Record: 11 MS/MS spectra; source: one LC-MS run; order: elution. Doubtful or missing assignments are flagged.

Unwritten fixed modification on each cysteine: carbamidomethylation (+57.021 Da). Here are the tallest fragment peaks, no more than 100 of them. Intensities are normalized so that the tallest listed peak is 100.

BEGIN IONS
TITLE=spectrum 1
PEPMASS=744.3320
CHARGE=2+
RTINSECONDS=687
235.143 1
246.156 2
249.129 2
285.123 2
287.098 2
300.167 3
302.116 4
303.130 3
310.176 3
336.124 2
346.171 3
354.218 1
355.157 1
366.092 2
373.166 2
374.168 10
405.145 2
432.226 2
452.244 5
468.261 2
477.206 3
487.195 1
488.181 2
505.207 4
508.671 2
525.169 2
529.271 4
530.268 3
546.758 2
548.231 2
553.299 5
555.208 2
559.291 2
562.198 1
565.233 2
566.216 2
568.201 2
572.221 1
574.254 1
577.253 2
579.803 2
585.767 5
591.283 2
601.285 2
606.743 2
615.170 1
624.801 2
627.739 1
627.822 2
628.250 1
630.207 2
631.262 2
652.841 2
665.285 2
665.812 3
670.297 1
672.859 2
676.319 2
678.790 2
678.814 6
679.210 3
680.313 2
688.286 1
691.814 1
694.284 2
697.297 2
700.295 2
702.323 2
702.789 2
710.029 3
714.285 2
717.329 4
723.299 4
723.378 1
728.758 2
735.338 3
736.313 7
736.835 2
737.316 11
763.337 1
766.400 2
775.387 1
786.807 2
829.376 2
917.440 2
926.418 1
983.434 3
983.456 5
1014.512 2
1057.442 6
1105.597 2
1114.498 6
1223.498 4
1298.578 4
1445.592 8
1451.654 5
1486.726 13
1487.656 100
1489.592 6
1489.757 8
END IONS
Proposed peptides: {"STNAMGCNVTAAYK": 0.90}
Molecular formula: C60H98N18O22S2; Termini: one end was not made by the enzyme
Labelled peaks: [(310.176, "y2 +YK"), (452.244, "y4 +AA"), (553.299, "y5 +T"), (766.400, "y7 +NV"), (983.456, "y9 +GC"), (1114.498, "y10 +M"), (303.130, "b3 +STN"), (374.168, "b4 +A"), (505.207, "b5 +M"), (691.814, "y13-H2O²⁺"), (285.123, "b3-H2O"), (487.195, "b5-H2O"), (488.181, "b5-NH3"), (346.171, "a4"), (735.338, "p-H2O²⁺"), (1487.656, "p")]

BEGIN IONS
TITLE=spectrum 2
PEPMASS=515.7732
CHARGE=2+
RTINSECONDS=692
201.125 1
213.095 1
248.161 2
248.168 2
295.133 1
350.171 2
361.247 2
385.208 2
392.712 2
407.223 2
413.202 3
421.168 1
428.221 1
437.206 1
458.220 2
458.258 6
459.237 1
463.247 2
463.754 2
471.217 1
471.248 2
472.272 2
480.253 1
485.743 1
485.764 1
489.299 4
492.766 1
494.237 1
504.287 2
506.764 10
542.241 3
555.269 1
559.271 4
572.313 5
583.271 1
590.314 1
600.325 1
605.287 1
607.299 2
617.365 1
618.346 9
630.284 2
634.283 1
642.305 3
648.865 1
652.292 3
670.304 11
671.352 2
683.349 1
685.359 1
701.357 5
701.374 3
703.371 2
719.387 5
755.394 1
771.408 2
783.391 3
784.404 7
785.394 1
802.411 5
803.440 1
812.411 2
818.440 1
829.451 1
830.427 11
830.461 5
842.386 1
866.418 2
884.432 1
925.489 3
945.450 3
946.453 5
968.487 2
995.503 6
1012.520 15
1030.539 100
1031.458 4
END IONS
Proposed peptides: {"DIT[Dehydrated]TEQLTK": 0.85}
Molecular formula: C44H75N11O17
Labelled peaks: [(248.161, "y2 +TK"), (361.247, "y3 +L"), (489.299, "y4 +Q"), (618.346, "y5 +E"), (719.387, "y6 +T"), (458.258, "y8²⁺ +IT[Dehydrated]"), (413.202, "b4"), (542.241, "b5 +E"), (670.304, "b6 +Q"), (783.391, "b7 +L"), (884.432, "b8 +T"), (472.272, "y4-NH3"), (600.325, "y5-H2O"), (701.374, "y6-H2O"), (785.394, "y7-NH3"), (392.712, "y7-H2O²⁺"), (652.292, "b6-H2O"), (866.418, "b8-H2O"), (201.125, "a2"), (385.208, "a4"), (642.305, "a6"), (755.394, "a7"), (506.764, "p-H2O²⁺"), (1030.539, "p")]

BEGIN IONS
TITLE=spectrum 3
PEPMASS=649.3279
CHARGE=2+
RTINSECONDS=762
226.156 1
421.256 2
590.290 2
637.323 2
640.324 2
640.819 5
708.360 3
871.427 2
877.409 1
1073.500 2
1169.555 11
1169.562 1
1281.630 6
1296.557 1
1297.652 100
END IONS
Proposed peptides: {"KPSNYATDVFR": 0.98}
Molecular formula: C58H88N16O18
Labelled peaks: [(421.256, "y3 +VFR"), (637.323, "y5 +TD"), (708.360, "y6 +A"), (871.427, "y7 +Y"), (1169.562, "y10 +PSN"), (226.156, "b2 +KP"), (590.290, "b5 +SNY"), (877.409, "b8 +ATD"), (640.324, "p-H2O²⁺"), (640.819, "p-NH3²⁺"), (1297.652, "p")]

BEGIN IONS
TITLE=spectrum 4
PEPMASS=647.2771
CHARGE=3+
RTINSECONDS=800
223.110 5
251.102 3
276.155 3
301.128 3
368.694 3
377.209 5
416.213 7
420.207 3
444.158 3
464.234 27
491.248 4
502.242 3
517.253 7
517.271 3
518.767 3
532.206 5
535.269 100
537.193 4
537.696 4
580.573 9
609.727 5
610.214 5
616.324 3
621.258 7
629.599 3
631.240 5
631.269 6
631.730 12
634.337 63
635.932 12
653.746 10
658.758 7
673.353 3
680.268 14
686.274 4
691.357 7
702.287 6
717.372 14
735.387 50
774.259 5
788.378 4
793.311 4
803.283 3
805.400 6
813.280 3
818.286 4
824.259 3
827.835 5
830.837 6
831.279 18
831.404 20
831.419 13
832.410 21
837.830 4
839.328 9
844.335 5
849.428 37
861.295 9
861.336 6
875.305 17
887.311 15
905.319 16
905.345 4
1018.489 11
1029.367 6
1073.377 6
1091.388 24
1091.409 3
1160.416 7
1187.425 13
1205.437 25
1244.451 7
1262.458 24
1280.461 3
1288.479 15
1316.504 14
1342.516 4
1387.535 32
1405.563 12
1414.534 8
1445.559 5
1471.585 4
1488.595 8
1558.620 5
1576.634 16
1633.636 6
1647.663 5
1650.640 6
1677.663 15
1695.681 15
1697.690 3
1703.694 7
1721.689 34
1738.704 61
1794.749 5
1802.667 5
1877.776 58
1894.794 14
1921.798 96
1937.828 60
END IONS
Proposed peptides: {"TVYSNDGGSWNTVASTEK + an aluminium ion in place of three protons (+23.958 Da) (site open)": 0.90}
Labelled peaks: [(276.155, "y2 +EK"), (464.234, "y4 +ST"), (535.269, "y5 +A"), (634.337, "y6 +V"), (735.387, "y7 +T"), (849.428, "y8 +N"), (1576.634, "y15"), (580.573, "y16³⁺ +Y"), (818.286, "b8"), (905.319, "b9 +S"), (1091.409, "b10 +W"), (1205.437, "b11 +N"), (1405.563, "b13 +TV"), (517.253, "y5-H2O"), (616.324, "y6-H2O"), (717.372, "y7-H2O"), (831.419, "y8-H2O"), (832.410, "y8-NH3"), (416.213, "y8-H2O²⁺"), (1018.489, "y9-NH3"), (1471.585, "y14-H2O"), (1558.620, "y15-H2O"), (1721.689, "y16-H2O"), (887.311, "b9-H2O"), (1073.377, "b10-H2O"), (1187.425, "b11-H2O"), (1288.479, "b12-H2O"), (1387.535, "b13-H2O"), (1647.663, "b16-NH3"), (251.102, "int. YS"), (301.128, "int. WN")]

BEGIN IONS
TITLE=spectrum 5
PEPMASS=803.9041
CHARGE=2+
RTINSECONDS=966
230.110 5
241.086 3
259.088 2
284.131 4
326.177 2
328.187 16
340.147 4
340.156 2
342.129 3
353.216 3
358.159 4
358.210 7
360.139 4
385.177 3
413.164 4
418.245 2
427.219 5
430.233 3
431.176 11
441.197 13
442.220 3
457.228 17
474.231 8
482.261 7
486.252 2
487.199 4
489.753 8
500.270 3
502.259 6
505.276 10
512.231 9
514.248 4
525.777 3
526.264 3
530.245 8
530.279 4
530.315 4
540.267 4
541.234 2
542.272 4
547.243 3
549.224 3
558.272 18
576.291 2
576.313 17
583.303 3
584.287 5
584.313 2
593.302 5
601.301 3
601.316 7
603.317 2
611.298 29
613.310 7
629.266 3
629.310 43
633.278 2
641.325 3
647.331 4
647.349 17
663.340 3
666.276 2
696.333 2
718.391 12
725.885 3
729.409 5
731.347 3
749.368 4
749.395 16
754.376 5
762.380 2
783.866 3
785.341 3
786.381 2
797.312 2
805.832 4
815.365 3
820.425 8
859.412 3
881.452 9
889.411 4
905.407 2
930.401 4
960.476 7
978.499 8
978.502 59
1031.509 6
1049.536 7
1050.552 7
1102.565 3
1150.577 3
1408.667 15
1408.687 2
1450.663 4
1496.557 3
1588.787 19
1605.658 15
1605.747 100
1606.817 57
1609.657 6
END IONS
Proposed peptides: {"VVEETAPYAAAFKPN": 0.99}
Molecular formula: C74H111N17O23; Termini: one end was not made by the enzyme
Labelled peaks: [(230.110, "y2 +PN"), (358.210, "y3 +K"), (505.276, "y4 +F"), (576.313, "y5 +A"), (647.349, "y6 +A"), (718.391, "y7 +A"), (881.452, "y8 +Y"), (978.502, "y9 +P"), (489.753, "y9²⁺"), (1049.536, "y10 +A"), (1150.577, "y11 +T"), (1408.667, "y13 +EE"), (754.376, "y14²⁺ +V"), (328.187, "b3 +VVE"), (457.228, "b4 +E"), (558.272, "b5 +T"), (629.310, "b6 +A"), (960.476, "b9 +PYA"), (1031.509, "b10 +A"), (696.333, "y13-NH3²⁺"), (540.267, "b5-H2O"), (611.298, "b6-H2O"), (530.279, "a5"), (601.316, "a6"), (1606.817, "p"), (340.147, "int. VEE-H2O"), (342.129, "int. EET-H2O"), (358.159, "int. VEE"), (360.139, "int. EET"), (418.245, "int. AAFK"), (431.176, "int. EETA"), (474.231, "int. PYAAA")]

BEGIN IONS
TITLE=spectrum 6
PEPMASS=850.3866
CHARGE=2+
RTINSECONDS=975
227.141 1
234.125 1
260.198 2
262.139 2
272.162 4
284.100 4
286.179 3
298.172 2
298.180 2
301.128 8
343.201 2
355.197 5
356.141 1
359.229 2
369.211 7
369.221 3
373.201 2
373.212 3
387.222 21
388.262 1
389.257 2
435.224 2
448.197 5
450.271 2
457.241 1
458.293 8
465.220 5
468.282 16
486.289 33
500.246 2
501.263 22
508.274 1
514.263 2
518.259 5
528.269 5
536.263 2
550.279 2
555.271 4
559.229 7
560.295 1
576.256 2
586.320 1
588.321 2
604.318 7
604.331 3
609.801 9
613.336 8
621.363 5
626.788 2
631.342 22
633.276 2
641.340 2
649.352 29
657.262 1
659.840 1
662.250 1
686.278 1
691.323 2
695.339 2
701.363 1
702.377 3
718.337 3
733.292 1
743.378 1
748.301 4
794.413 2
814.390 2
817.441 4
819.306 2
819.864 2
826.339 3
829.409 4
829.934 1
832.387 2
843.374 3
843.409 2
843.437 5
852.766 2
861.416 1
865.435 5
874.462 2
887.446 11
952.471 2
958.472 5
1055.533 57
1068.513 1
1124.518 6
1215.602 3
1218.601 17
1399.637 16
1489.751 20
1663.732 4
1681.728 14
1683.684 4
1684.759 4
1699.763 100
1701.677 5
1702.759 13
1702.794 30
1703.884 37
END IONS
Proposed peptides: {"WNFQGN[Deamidated]SYAQDQLK": 0.90}
Molecular formula: C76H106N20O25
Labelled peaks: [(260.198, "y2 +LK"), (631.342, "y5 +QDQ"), (702.377, "y6 +A"), (865.435, "y7 +Y"), (952.471, "y8 +S"), (1124.518, "y10 +GN[Deamidated]"), (626.788, "y11²⁺ +Q"), (1399.637, "y12 +F"), (301.128, "b2 +WN"), (448.197, "b3 +F"), (576.256, "b4 +Q"), (633.276, "b5 +G"), (748.301, "b6 +N[Deamidated]"), (613.336, "y5-H2O"), (691.323, "y12-H2O²⁺"), (284.100, "b2-NH3"), (559.229, "b4-NH3"), (1699.763, "p")]

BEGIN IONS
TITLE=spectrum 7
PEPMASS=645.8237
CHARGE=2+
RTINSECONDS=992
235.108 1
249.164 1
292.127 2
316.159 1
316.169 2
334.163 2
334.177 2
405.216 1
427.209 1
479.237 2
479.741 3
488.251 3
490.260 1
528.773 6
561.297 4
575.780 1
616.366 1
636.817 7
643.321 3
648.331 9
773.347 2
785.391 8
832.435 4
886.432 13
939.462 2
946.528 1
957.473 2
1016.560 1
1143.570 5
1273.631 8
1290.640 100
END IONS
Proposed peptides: {"FSVATHSAVESR": 0.99}
Molecular formula: C55H87N17O19; Termini: one end was not made by the enzyme
Labelled peaks: [(490.260, "y4"), (561.297, "y5 +A"), (648.331, "y6 +S"), (785.391, "y7 +H"), (886.432, "y8 +T"), (957.473, "y9 +A"), (479.237, "y9²⁺"), (528.773, "y10²⁺ +V"), (1143.570, "y11 +S"), (235.108, "b2 +FS"), (334.177, "b3 +V"), (405.216, "b4 +A"), (643.321, "b6 +TH"), (316.159, "y6-NH3²⁺"), (939.462, "y9-H2O"), (316.169, "b3-H2O"), (488.251, "b5-H2O"), (636.817, "p-H2O²⁺"), (1290.640, "p")]

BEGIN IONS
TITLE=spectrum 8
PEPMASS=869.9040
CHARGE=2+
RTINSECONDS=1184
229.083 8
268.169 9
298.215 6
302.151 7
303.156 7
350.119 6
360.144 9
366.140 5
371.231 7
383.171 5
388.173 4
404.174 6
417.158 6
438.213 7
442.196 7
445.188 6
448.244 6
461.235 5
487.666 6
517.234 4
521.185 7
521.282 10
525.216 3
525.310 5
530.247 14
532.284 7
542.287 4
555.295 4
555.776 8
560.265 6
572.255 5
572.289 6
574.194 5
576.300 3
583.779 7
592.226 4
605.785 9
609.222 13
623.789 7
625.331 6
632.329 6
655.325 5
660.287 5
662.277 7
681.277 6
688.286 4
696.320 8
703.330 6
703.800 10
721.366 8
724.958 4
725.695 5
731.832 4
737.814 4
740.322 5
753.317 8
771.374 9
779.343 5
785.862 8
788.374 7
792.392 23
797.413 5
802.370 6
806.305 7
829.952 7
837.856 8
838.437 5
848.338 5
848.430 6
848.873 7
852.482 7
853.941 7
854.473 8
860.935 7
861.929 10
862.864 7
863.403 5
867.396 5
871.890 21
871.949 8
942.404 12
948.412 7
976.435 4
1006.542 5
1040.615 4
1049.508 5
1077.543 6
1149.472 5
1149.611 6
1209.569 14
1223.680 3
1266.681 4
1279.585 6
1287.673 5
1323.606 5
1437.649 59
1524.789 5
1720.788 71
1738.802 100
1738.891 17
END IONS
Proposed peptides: {"MGLPMPAVYEDETGTK": 0.40}
Labelled peaks: [(779.343, "y7"), (942.404, "y8 +Y"), (1209.569, "y11 +PAV"), (1437.649, "y13 +PM"), (302.151, "b3 +MGL"), (530.247, "b5 +PM"), (797.413, "b8 +PAV"), (1738.802, "p")]

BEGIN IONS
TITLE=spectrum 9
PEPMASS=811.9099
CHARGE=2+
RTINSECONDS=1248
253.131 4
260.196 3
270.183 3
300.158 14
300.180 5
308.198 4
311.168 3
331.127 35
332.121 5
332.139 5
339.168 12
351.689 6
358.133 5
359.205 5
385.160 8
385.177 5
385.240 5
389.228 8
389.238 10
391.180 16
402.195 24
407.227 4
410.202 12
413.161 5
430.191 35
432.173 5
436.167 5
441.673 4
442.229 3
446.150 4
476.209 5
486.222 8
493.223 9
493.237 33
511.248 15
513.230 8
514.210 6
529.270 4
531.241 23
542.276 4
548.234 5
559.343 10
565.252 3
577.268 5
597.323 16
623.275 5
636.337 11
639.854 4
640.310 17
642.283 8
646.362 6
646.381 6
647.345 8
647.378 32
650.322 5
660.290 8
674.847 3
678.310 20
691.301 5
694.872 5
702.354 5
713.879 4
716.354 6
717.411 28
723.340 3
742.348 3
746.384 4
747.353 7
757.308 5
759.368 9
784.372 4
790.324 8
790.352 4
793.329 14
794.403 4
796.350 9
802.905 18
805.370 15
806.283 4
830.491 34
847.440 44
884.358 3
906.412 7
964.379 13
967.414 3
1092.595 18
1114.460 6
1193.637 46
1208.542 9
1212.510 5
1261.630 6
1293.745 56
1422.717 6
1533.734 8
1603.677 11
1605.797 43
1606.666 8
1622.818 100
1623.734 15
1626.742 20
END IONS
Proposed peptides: {"TDNVTN[Deamidated]FLASGIEIK": 0.85}
Molecular formula: C71H115N17O26
Labelled peaks: [(260.196, "y2 +IK"), (389.238, "y3 +E"), (559.343, "y5 +GI"), (646.381, "y6 +S"), (717.411, "y7 +A"), (359.205, "y7²⁺"), (830.491, "y8 +L"), (1092.595, "y10 +N[Deamidated]F"), (1193.637, "y11 +T"), (597.323, "y11²⁺"), (331.127, "b3 +TDN"), (430.191, "b4 +V"), (531.241, "b5 +T"), (793.329, "b7 +N[Deamidated]F"), (906.412, "b8 +L"), (694.872, "y13-H2O²⁺"), (413.161, "b4-NH3"), (513.230, "b5-H2O"), (514.210, "b5-NH3"), (402.195, "a4"), (802.905, "p-H2O²⁺"), (1622.818, "p")]

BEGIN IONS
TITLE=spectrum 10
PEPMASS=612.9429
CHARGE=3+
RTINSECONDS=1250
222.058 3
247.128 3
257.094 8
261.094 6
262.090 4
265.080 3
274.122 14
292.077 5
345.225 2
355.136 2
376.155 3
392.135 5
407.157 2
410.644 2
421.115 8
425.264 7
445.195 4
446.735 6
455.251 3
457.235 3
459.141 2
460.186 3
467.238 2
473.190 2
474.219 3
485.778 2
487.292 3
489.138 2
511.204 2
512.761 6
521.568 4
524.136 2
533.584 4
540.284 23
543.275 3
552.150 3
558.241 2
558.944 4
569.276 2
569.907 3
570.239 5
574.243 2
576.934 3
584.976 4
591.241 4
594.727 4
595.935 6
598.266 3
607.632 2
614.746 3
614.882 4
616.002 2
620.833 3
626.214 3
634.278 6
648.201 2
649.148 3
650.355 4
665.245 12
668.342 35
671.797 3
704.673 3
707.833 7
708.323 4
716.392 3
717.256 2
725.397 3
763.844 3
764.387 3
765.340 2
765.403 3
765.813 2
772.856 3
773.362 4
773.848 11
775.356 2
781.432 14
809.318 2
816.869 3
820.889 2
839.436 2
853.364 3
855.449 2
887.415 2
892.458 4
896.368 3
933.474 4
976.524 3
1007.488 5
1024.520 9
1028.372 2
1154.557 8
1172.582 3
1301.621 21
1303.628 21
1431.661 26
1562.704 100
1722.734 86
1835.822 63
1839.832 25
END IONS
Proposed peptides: {"LCMEMFDQLQDLHR with an M+1 precursor": 0.99}
Molecular formula: C77H122N22O24S3
Labelled peaks: [(425.264, "y3 +LHR"), (540.284, "y4 +D"), (668.342, "y5 +Q"), (781.432, "y6 +L"), (455.251, "y7²⁺ +Q"), (1024.520, "y8 +D"), (512.761, "y8²⁺"), (1431.661, "y11 +EMF"), (1562.704, "y12 +M"), (1722.734, "y13 +C"), (274.122, "b2 +LC"), (665.245, "b5 +MEM"), (892.458, "y7-NH3"), (446.735, "y7-NH3²⁺"), (1007.488, "y8-NH3"), (1154.557, "y9-NH3"), (707.833, "y11-NH3²⁺"), (772.856, "y12-H2O²⁺"), (853.364, "y13-NH3²⁺"), (1835.822, "p"), (292.077, "int. CM"), (773.362, "y12-H2O²⁺ M+1")]

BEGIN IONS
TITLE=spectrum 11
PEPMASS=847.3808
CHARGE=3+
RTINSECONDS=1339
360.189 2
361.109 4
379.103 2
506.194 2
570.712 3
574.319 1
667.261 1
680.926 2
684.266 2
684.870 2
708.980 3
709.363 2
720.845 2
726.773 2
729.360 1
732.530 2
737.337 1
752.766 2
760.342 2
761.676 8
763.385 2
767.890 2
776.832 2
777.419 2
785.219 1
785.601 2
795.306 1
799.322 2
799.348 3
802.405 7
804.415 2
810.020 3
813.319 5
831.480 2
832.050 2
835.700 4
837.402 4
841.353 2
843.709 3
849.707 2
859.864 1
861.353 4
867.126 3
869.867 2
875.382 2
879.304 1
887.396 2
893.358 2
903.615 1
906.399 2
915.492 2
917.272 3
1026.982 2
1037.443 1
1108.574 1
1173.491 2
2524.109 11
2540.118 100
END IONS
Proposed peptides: {"GEAPLFNSHM[Oxidation]LDASTLPMAENLK + a calcium ion in place of two protons (+37.947 Da) (site open)": 0.40}
Labelled peaks: [(574.319, "y5"), (802.405, "y7 +PM"), (915.492, "y8 +L"), (720.845, "y13²⁺"), (906.399, "y16²⁺ +SHM[Oxidation]"), (729.360, "b7"), (813.319, "b15²⁺"), (869.867, "b16²⁺ +L"), (799.348, "b8-NH3"), (861.353, "b16-NH3²⁺")]

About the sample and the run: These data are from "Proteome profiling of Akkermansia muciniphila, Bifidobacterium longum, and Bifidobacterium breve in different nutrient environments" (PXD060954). Sample source (organism): Akkermansia muciniphila ATCC BAA-835. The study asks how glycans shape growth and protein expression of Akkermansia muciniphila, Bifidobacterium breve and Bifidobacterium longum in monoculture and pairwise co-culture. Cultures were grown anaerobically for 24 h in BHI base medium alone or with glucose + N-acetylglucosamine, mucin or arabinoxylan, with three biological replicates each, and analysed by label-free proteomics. Experimental condition: strain: ATCC BAA-835; treatment: monoculture; medium: BHI base medium; material: cell pellet; time: 24 h. The peptides come from proteins digested with trypsin. The mass spectrometer used for acquisition was timsTOF Pro.